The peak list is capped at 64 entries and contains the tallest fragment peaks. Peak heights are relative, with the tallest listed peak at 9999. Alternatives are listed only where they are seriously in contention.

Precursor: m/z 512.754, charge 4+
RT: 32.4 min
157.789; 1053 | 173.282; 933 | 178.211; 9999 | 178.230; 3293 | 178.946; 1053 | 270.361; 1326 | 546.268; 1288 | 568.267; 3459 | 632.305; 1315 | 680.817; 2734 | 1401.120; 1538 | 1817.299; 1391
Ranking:
1. TGK[+114.0429]TVSPQSNSSRPTC[+57.0215]AR	tentative
Neutral mass: 2046.987 Da
Peaks accounted for: 568.267 y10^2 | 632.305 y11^2 | 680.817 y12^2

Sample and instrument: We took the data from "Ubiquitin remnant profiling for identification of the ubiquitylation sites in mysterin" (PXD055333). Sample source (organism): Homo sapiens. Recorded for this sample: strain: HEK293T; material: cells; genotype: mysterin RING finger and RZ finger mutant (H4014N/H4509A) overexpression; extract: K-ε-GG ubiquitin remnant peptide enrichment. Proteins were digested with trypsin. Fragment spectra were generated by HCD and measured on Orbitrap Fusion Lumos.